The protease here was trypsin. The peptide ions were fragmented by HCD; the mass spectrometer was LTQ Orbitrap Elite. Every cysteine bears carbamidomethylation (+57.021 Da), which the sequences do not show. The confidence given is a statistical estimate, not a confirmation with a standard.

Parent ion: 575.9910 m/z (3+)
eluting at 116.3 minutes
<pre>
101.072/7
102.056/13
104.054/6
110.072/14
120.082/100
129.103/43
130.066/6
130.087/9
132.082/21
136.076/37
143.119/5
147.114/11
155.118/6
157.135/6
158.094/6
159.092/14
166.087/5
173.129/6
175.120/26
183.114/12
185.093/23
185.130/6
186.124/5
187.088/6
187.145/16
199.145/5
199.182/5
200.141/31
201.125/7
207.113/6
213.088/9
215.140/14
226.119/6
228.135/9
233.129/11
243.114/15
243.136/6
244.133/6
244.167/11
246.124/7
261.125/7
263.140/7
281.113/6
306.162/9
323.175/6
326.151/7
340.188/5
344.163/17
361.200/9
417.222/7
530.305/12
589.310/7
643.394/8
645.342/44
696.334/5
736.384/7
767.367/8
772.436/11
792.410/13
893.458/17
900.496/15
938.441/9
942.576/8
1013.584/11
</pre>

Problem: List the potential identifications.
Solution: NLELDKLQEIINQR
Probability: 99%

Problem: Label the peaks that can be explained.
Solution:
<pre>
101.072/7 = imm Q
102.056/13 = imm E
104.054/6 = none
110.072/14 = none
120.082/100 = none
129.103/43 = none
130.066/6 = none
130.087/9 = none
132.082/21 = none
136.076/37 = none
143.119/5 = none
147.114/11 = none
155.118/6 = none
157.135/6 = none
158.094/6 = y1-NH3
159.092/14 = none
166.087/5 = none
173.129/6 = none
175.120/26 = y1
183.114/12 = none
185.093/23 = none
185.130/6 = none
186.124/5 = none
187.088/6 = none
187.145/16 = none
199.145/5 = none
199.182/5 = none
200.141/31 = a2
201.125/7 = none
207.113/6 = none
213.088/9 = none
215.140/14 = none
226.119/6 = none
228.135/9 = b2
233.129/11 = none
243.114/15 = none
243.136/6 = none
244.133/6 = none
244.167/11 = none
246.124/7 = none
261.125/7 = none
263.140/7 = none
281.113/6 = none
306.162/9 = none
323.175/6 = none
326.151/7 = none
340.188/5 = none
344.163/17 = none
361.200/9 = none
417.222/7 = y3
530.305/12 = y4
589.310/7 = none
643.394/8 = y5
645.342/44 = none
696.334/5 = none
736.384/7 = none
767.367/8 = none
772.436/11 = y6
792.410/13 = none
893.458/17 = none
900.496/15 = y7
938.441/9 = none
942.576/8 = none
1013.584/11 = y8
</pre>

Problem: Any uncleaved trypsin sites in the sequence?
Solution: 1; cleavage was missed after K6.

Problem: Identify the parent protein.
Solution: Glycerophosphocholine acyltransferase 1 (GPC1, A0A1D8PEV8), residues 48 to 61.

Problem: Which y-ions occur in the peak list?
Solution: y1, y3, y4, y5, y6, y7 and y8.